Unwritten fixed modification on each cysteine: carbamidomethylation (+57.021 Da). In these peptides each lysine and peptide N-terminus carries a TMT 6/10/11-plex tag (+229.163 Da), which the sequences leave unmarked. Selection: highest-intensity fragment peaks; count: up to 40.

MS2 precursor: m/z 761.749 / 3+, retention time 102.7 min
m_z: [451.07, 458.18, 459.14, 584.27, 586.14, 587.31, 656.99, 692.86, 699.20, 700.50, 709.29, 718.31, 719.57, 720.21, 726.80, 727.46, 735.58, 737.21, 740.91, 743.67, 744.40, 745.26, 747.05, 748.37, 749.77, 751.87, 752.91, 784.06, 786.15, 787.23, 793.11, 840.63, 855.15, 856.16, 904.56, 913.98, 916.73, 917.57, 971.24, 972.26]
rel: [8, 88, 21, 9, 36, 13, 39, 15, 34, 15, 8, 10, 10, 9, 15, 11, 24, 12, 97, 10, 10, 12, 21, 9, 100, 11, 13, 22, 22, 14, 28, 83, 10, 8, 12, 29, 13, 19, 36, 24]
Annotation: y4 at 458.18, y7 at 786.15, y12++ at 656.99, b8 at 971.24, b10++ at 584.27, b12++ at 692.86, y5 or b4 at 586.14, y6 or b5 at 699.20, y14++ or b13++ at 749.77, b14++ or y15++ at 793.11, y7 M+1 at 787.23, b8 M+1 at 972.26
Candidate: GVTVLSGQPVCGLSLQPEGR
Estimated confidence: high
Could also be: nothing close
Modifications: only the fixed ones; Elemental formula: C95[13C]4H168N27[15N]O31S; Calculated monoisotopic mass: 2282.2256 Da; Matched intensity: 45%; Bond coverage: 5 of 19; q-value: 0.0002; Residues whose order the peaks leave open: G1-Q8, P9-V10, C11-G12, S14-Q16, P17-R20

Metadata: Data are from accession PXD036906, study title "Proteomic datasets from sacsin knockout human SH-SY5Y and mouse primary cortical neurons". The sample was prepared from Mus musculus. Proteins were cut into peptides with trypsin. The fragments were produced by CID. MS2 resolution: low (0.5 m/z tolerance).